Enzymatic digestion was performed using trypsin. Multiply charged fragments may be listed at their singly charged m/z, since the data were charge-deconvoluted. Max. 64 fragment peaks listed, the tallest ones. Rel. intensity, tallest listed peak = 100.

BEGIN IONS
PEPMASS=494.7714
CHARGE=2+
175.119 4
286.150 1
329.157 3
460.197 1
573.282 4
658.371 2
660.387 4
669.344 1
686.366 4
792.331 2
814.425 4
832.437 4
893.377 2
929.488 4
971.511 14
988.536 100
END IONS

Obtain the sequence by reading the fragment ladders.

The neutral mass calculated from the precursor m/z 494.7714 and charge 2+ is 987.528 Da.

Here is the y series, read from the C-terminus and starting from water plus a proton (19.018):
y1 175.119: +156.101 = R
y ion 660.387: +485.268 = residues not identified by this step
y ion 832.437: +172.050 = tentatively D + G, order unknown
Step from the final y ion to the whole peptide (MH+): 156.10 = R

b ions: N-terminus first, starting mass one proton (1.007):
b ion 329.157: +328.150 = residues not identified by this step
b ion 460.197: +131.040 = M
b ion 573.282: +113.085 = L/I
b ion 686.366: +113.084 = L/I
b ion 814.425: +128.059 = Q
Last b -> MH+ - H2O (whole peptide): 156.10 = R

Together the steps give R<gap 172.050>MLLQR, with each open stretch written as its mass. Read L as L or I.

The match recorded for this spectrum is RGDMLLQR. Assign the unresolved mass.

GD weighs 172.048, for the gap of 172.050.
Total: 987.528 Da calculated, 987.528 Da from the precursor.

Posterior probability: 99%
Peak identities: 175.119 -> y1, 286.150 -> y2-NH3, 329.157 -> b3, 460.197 -> b4, 573.282 -> b5, 658.371 -> a6, 660.387 -> y5, 669.344 -> b6-NH3, 686.366 -> b6, 814.425 -> b7, 832.437 -> y7, 988.536 -> parent